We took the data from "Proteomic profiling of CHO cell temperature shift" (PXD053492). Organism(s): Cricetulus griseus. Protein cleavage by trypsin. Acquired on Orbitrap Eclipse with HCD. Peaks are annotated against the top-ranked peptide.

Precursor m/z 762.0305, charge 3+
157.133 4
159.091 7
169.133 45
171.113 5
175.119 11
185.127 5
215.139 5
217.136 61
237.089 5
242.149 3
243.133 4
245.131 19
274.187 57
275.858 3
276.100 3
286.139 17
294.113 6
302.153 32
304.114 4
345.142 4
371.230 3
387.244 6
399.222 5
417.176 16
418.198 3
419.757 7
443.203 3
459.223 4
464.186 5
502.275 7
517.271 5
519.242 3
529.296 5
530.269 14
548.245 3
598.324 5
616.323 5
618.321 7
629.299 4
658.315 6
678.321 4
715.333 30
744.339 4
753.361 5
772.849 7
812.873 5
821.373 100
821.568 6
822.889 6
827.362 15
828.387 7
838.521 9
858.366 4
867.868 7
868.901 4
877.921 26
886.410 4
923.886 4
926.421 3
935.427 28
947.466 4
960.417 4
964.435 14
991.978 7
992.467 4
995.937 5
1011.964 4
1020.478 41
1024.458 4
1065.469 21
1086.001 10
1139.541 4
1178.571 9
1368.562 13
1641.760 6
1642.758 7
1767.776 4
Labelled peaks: 175.119: y(1); 274.187: y(2); 827.362: y(7); 964.435: y(8); 1065.469: y(9); 1178.571: y(10); 658.315: y(11)++; 715.333: y(13)++; 772.849: y(14)++; 1641.760: y(15); 821.373: y(15)++; 877.921: y(16)++; 935.427: y(17)++; 991.978: y(18)++; 1020.478: y(19)++; 1086.001: y(20)++; 245.131: b(2); 302.153: b(3); 530.269: b(5); 459.223: y(4)-NH3; 678.321: y(12)-NH3++; 812.873: y(15)-NH3++; 868.901: y(16)-H2O++; 926.421: y(17)-H2O++; 1011.964: y(19)-NH3++; 217.136: a(2); 171.113: internal GL; 215.139: internal LT; 286.139: internal GLD; 399.222: internal GLDL; 464.186: internal PDGGH; 1642.758: y(15) iso1
Best candidate: IMGLDLPDGGHLTHGYMSDVR 0.99
PTMs: none | Chemical formula: C98H154N28O31S2 | Theoretical neutral mass: 2283.0776 Da | Precursor mass error: -3.5 ppm | Matched intensity: 68% | Bonds covered: 15 of 20 | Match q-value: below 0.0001 | Taxon: Cricetulus griseus | Measured neutral mass: 2283.070 Da | Residues whose order the peaks leave open: G15-D19